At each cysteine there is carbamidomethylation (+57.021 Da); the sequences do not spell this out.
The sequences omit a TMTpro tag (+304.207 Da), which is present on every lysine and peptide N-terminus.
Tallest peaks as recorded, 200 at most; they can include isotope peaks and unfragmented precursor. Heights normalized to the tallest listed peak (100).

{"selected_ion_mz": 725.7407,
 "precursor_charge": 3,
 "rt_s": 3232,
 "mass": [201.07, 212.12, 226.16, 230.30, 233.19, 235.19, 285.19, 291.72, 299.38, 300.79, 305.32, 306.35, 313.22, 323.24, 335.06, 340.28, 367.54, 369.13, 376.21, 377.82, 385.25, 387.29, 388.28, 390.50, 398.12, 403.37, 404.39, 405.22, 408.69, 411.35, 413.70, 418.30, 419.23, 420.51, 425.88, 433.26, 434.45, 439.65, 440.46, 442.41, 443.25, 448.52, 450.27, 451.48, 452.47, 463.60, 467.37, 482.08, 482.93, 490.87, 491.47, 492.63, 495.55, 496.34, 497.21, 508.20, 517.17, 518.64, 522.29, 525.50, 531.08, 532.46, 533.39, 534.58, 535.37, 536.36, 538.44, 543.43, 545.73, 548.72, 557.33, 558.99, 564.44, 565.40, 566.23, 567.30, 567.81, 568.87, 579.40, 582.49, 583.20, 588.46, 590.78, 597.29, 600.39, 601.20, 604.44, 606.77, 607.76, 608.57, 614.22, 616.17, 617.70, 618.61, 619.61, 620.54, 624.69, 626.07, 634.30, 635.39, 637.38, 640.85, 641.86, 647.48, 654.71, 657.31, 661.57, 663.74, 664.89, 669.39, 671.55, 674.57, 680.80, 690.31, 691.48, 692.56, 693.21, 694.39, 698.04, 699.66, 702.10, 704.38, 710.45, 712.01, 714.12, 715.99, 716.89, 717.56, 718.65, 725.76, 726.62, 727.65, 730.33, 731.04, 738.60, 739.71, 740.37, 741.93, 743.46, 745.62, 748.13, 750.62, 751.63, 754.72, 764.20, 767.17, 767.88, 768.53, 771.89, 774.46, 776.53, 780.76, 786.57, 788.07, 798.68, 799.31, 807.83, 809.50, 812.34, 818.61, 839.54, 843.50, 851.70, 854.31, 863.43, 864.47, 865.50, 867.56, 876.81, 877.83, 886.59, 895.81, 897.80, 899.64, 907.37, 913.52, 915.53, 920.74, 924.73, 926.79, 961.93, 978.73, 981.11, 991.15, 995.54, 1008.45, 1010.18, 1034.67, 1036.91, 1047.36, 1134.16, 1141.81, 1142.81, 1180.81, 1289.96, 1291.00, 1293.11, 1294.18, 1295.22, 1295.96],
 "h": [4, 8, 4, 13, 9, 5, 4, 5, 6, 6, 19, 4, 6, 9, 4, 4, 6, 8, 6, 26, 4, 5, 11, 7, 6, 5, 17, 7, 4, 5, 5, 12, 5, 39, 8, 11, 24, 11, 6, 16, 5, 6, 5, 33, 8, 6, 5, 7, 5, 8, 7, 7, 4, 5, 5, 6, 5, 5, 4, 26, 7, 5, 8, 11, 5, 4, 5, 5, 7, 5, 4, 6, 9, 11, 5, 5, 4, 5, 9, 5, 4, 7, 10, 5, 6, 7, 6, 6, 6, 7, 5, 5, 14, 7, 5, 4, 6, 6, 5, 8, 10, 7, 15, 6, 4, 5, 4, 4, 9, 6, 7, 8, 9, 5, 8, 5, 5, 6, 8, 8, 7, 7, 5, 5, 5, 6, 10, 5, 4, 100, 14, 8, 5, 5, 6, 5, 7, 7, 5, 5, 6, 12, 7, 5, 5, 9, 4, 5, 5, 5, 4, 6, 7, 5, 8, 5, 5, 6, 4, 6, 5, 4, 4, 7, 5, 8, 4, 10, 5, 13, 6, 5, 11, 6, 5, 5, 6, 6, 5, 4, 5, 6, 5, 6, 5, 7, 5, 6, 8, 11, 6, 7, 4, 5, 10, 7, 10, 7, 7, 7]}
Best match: VPSYLNYHFLGEK
Match probability: 0.98
Mods: only the fixed ones | Formula: C91[13C]14H157N19[15N]4O26 | Precursor error: -0.8 ppm | Intensity explained: 9% | Backbone bonds with an ion: 9 of 12 | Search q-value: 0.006 | From protein: Frizzled-1 (Fzd1, O70421) | Species: Mus musculus
Marked peaks: y1 451.48; b1 404.39; y4 750.62; y5 897.80; y3 637.38; b11^2+ 798.68; y1 13C 452.47; b3 588.46; b7 1141.81; b1 13C 405.22; y6 1034.67; b6 978.73; b7 13C 1142.81

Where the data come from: The biological material was derived from Mus musculus. Conditions of this sample: material: cerebellum; tmt mix: wild type and Fmr1 knockout. Cleavage enzyme: trypsin. Instrument = Orbitrap Eclipse; fragmentation = HCD. Fragment tolerance: 0.5 m/z.